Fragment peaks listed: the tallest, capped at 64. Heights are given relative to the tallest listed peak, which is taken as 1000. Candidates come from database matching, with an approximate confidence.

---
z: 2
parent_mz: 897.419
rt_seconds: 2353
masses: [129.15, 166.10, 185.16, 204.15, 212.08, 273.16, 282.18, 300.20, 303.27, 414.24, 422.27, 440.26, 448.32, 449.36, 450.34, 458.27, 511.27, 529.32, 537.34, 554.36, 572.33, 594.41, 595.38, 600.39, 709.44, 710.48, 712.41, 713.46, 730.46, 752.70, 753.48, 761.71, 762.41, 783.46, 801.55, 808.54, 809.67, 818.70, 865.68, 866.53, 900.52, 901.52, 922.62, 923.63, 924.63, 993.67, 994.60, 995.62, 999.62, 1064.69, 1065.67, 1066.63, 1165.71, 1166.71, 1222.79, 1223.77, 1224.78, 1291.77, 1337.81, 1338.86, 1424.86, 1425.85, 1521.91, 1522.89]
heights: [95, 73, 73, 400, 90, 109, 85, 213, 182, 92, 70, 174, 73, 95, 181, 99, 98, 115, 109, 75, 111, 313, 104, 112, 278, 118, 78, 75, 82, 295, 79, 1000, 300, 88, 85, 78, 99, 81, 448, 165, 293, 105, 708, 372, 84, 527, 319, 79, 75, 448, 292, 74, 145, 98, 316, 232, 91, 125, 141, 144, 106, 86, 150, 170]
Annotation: 129.15 y1-H2O, 204.15 y2, 273.16 b3, 303.27 y3, 440.26 b5-NH3, 450.34 y4, 537.34 y5, 554.36 b6-H2O, 572.33 b6, 594.41 y6, 595.38 y6 13C, 709.44 y7, 710.48 y7 13C, 712.41 b8-H2O, 730.46 b8, 761.71 y17++, 783.46 b9-H2O, 801.55 b9, 808.54 y8, 809.67 y18-H2O++, 818.70 y18++, 865.68 y9, 866.53 y9 13C, 922.62 y10, 923.63 y10 13C, 993.67 y11, 994.60 y11 13C, 1064.69 y12, 1065.67 y12 13C, 1165.71 y13, 1166.71 y13 13C, 1222.79 y14, 1223.77 y14 13C, 1337.81 y15, 1338.86 y15 13C, 1424.86 y16, 1425.85 y16 13C, 1521.91 y17, 1522.89 y17 13C
Putative peptide: ASNPSDGTAAGGVDGSFVGK
Chance of being right: 0.99
Modifications: none
Elemental formula: C74H116N22O30
Calculated monoisotopic mass: 1792.8228 Da
Explained intensity: 75%
Backbone bonds with an ion: 17 of 19
Precursor neutral mass: 1792.823 Da

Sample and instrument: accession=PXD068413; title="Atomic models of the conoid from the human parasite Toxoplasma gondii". The sample originates from Toxoplasma gondii. The proteins underwent trypsin digestion. Run on Orbitrap Eclipse. Low-resolution MS/MS; allow 0.5 m/z on fragment masses.